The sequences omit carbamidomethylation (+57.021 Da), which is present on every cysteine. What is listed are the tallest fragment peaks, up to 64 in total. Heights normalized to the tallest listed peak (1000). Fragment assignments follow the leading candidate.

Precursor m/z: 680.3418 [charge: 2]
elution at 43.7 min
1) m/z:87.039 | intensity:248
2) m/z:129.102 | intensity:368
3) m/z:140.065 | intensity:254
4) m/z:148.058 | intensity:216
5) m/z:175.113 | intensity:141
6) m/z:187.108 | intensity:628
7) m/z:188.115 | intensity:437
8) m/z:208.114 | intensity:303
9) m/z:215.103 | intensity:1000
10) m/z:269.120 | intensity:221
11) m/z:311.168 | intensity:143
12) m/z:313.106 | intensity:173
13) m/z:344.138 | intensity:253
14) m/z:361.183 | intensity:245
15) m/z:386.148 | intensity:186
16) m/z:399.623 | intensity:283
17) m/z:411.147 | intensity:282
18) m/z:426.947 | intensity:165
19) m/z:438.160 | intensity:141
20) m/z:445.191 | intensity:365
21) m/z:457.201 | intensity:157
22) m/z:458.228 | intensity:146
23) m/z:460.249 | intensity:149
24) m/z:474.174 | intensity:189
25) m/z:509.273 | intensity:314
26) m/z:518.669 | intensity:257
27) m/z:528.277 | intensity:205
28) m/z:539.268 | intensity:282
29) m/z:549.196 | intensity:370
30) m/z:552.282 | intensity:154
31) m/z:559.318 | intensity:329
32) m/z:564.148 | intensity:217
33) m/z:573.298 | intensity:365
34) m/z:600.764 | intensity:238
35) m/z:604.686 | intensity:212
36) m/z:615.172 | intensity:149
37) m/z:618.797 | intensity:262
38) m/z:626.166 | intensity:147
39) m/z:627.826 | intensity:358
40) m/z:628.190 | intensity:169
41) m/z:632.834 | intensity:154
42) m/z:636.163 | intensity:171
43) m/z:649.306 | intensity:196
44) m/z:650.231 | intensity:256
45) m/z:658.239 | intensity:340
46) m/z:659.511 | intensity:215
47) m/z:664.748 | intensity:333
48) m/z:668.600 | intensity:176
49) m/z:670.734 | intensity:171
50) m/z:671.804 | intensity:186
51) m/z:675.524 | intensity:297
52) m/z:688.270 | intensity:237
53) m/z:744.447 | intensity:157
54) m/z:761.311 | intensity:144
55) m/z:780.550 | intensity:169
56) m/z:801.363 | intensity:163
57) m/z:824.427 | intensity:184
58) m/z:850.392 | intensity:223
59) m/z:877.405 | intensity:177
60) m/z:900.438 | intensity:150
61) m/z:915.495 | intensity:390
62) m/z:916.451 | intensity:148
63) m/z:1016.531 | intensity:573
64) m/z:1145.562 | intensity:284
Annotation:
| m/z | ion |
|---|---|
| 187.108 | a2 |
| 215.103 | b2 |
| 361.183 | y3 |
| 445.191 | b4 |
| 460.249 | y4 |
| 559.318 | y5 |
| 573.298 | y11++ |
| 688.270 | b7 |
| 801.363 | b8 |
| 900.438 | b9 |
| 915.495 | y9 |
| 1016.531 | y10 |
| 1145.562 | y11 |
Leading candidate: DVETGDAIVVEGR
Match confidence: almost certain
Modifications: none
Theoretical neutral mass: 1358.6678 Da
Bonds covered: 7 of 12
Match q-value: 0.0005
Protein: ArsR family transcriptional regulator (trmB, I3R819)
Location: 286-298
Organism: Haloferax mediterranei

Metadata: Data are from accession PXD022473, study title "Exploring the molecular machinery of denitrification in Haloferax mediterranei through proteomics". Organism: Haloferax mediterranei ATCC 33500. Membrane pellet solubilised with Triton X-100, enriched by DEAE-Sepharose then Q-Sepharose; TCA precipitation, reduction, alkylation, trypsin in-solution digestion, C18 desalting; Agilent 1290 LC with AdvanceBio peptide mapping column, 6550 QTOF, positive ESI, Auto MS/MS top 20. Proteins were cut into peptides with trypsin. Fragmentation method: CID.